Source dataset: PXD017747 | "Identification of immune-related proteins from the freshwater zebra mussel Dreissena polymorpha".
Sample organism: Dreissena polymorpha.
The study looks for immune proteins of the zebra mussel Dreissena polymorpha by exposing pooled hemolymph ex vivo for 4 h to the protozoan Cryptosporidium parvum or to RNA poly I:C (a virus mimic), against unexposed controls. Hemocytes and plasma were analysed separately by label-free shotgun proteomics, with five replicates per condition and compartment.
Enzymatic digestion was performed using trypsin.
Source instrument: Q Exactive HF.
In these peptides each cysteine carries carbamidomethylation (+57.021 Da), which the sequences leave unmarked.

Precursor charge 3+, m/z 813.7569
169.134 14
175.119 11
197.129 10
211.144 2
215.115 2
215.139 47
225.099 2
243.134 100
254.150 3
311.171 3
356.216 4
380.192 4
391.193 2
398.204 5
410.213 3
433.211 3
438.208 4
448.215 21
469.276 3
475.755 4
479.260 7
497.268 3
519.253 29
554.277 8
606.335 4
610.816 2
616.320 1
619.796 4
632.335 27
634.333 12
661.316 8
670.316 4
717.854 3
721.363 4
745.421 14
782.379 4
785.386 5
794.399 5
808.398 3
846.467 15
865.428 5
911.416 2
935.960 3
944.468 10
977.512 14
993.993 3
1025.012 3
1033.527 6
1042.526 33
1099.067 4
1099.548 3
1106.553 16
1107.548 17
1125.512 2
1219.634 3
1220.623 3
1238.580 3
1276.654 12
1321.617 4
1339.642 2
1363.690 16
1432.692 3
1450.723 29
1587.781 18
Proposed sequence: LEIPVGGSVHSSGIEMTLLAGSER - 0.99
Modifications: none
Formula: C104H175N29O36S
Theoretical neutral mass: 2438.2475 Da
Precursor mass error: +0.6 ppm
Intensity explained: 82%
Bonds covered: 18 of 23
Order taken from the database: L1-E2, G6-V9, S22-E23
What each peak is: 169.13 -> int PV-CO | 175.12 -> y1 | 197.13 -> int PV | 211.14 -> int IP | 215.14 -> a2 | 225.10 -> int HS | 243.13 -> b2 | 254.15 -> int PVG | 311.17 -> int PVGG | 356.22 -> b3 | 391.19 -> y3 | 398.20 -> int PVGGS | 448.22 -> y4 | 497.27 -> int PVGGSV | 519.25 -> y5 | 610.82 -> b13++ | 632.34 -> y6 | 745.42 -> y7 | 785.39 -> y15-H2O++ | 794.40 -> y15++ | 846.47 -> y8 | 935.96 -> y19-NH3++ | 944.47 -> y19++ | 977.51 -> y9 | 993.99 -> y20++ | 1033.53 -> y21-H2O++ | 1042.53 -> y21++ | 1099.07 -> y22++ | 1106.55 -> y10 | 1107.55 -> y10 isotope | 1219.63 -> y11 | 1220.62 -> b13 | 1276.65 -> y12 | 1363.69 -> y13 | 1450.72 -> y14 | 1587.78 -> y15